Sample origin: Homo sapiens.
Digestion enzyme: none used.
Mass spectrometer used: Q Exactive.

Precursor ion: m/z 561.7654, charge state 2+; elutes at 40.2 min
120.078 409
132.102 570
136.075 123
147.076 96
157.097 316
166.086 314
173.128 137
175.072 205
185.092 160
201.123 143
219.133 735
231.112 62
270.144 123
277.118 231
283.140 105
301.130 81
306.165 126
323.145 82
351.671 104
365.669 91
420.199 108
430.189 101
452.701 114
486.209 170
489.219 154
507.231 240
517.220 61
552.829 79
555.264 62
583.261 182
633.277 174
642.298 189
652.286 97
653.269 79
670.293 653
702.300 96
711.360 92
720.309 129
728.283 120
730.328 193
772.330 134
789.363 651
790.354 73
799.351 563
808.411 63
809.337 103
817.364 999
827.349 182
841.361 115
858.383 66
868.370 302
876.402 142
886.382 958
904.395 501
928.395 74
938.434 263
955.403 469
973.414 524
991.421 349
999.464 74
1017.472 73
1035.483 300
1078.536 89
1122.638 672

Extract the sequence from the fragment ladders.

Precursor at m/z 561.7654 and 2+, hence neutral mass 1121.516 Da.

The y-ion series, read from the C-terminus, with a start of 19.018 (water plus a proton):
y1 132.102: +113.084 = L/I
y2 219.133: +87.031 = S
y3 306.165: +87.032 = S
y 938.434: +632.269 = a stretch that the mass alone does not identify
y 1035.483: +97.049 = P
From the last y ion up to MH+: 87.04 = S

From the N-terminus, the b series, with one proton (1.007) as its origin:
b2 185.092: +184.085 = maybe P + S; order not shown
b 507.231: +322.139 = a stretch that the mass alone does not identify
b 670.293: +163.062 = Y
b 817.364: +147.071 = F
b 904.395: +87.031 = S
b 991.421: +87.026 = S
MH+ less water exceeds the last b ion by 113.09, corresponding to L/I

Together the steps give SP[322.139 Da]YFSSL, with each open stretch written as its mass. Leu and Ile weigh the same, so both are written L.

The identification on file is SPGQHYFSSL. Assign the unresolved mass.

322.139 = GQH (calculated 322.139)
Total: 1121.514 Da calculated, 1121.516 Da from the precursor.

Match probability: 0.99
Fragment ions: 817.364 -> b_7, 886.382 -> b_8-H2O, 219.133 -> y_2, 670.293 -> b_6, 789.363 -> a_7, 132.102 -> y_1, 799.351 -> b_7-H2O, 973.414 -> b_9-H2O, 904.395 -> b_8, 991.421 -> b_9, 157.097 -> a_2, 1035.483 -> y_9, 938.434 -> y_8, 507.231 -> b_5, 175.072 -> int SS, 730.328 -> int PGQHYF, 642.298 -> a_6, 583.261 -> int PGQHY, 486.209 -> int GQHY, 185.092 -> b_2, 489.219 -> b_5-H2O, 201.123 -> y_2-H2O, 876.402 -> a_8, 306.165 -> y_3, 136.075 -> immonium Y, 452.701 -> b_8 2+, 420.199 -> int PGQH, 283.140 -> int PGQ, 652.286 -> b_6-H2O, 147.076 -> int SS-CO, 323.145 -> int GQH, 301.130 -> int HY, 653.269 -> b_6-NH3, 1017.472 -> y_9-H2O